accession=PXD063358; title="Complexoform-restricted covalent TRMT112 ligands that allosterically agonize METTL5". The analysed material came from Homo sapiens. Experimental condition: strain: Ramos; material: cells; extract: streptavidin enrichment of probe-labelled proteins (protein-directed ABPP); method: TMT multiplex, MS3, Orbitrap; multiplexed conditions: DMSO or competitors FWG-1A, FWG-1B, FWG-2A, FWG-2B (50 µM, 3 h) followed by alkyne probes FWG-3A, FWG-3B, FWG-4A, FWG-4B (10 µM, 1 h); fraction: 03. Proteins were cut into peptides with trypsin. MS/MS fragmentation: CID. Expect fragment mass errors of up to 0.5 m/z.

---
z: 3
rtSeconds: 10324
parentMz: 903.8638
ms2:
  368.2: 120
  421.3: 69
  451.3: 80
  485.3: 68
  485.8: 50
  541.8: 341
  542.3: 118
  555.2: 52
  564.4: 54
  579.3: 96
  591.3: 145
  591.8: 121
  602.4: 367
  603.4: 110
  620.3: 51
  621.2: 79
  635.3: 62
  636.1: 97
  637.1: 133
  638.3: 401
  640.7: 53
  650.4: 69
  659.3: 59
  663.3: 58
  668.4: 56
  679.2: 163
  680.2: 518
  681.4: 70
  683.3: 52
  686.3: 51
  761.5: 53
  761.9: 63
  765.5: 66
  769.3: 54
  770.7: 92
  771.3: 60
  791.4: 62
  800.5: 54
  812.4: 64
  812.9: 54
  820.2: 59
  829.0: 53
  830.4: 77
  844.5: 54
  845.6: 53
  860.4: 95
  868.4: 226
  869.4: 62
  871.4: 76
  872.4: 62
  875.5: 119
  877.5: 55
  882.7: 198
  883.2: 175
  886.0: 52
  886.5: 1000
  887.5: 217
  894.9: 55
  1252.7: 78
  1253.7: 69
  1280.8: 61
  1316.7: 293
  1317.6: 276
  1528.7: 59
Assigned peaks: {"555.2": "y5", "668.4": "y6 +L", "1316.7": "y11", "1528.7": "y13 +VL", "602.4": "b3 +(+304.21)-LAI", "770.7": "b5 +PA", "541.8": "b8(2+) +AQL", "591.3": "b9(2+) +V", "1280.8": "b10 +V", "882.7": "b14-H2O(2+)", "603.4": "b3 iso1", "1317.6": "y11 iso1"}
Proposed peptide: (+304.21)-LAIPAAQLVVLPYQM(+15.99)LLHAATR, probability 90%
Mods: a TMTpro tag on the N-terminus and oxidation on M15; Formula: C119[13C]7H210N30[15N]2O31S; Calculated monoisotopic mass: 2708.5736 Da; Precursor error: -1.5 ppm; Explained intensity: 26%; Backbone bonds with an ion: 8 of 21; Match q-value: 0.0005